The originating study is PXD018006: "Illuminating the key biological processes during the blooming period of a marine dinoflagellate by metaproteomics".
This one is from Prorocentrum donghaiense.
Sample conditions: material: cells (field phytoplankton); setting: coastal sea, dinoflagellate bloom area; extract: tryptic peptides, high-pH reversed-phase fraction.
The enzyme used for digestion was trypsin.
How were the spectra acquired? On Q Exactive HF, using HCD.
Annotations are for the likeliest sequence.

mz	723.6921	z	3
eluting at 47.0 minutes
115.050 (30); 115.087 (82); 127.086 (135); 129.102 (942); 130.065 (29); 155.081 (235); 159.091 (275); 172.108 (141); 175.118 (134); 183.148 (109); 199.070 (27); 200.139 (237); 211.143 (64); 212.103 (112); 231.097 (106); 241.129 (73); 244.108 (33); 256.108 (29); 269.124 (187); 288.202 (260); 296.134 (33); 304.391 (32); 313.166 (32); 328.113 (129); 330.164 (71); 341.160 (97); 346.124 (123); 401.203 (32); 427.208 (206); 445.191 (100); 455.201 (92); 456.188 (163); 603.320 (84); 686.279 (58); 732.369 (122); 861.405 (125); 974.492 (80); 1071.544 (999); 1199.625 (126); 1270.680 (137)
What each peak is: b(2)+ 115.05, int GP-CO 127.09, int GP 155.08, immonium W 159.09, y(1)+ 175.12, int PL-CO 183.15, int AK 200.14, int PL 211.14, b(3)+ 212.10, int TE 231.10, a(4)+ 241.13, int GW 244.11, b(4)+ 269.12, y(2)+ 288.20, int DTE-H2O 328.11, int TEV 330.16, int PGW 341.16, int DTE 346.12, int TEVA 401.20, a(5)+ 427.21, int DTEV 445.19, b(5)+ 455.20, int PGWD 456.19, y(4)+ 603.32, int PGWDTE 686.28, y(5)+ 732.37, y(6)+ 861.41, y(7)+ 974.49, y(8)+ 1071.54, y(9)+ 1199.63, y(10)+ 1270.68
Top candidate: GGPGWDTEVAKPLEEWEIR
Match probability: 99%
Modified residues: none | Molecular formula: C98H145N25O31 | Precursor error: +0.3 ppm | Backbone bonds with an ion: 13 of 18 | Protein match: Eukaryotic translation initiation factor 2A (PCOR1329_LOCUS59805, A0ABN9VQ64) | Residues: 452-470 | Stretches of unproven order: D6-V9, W16-E17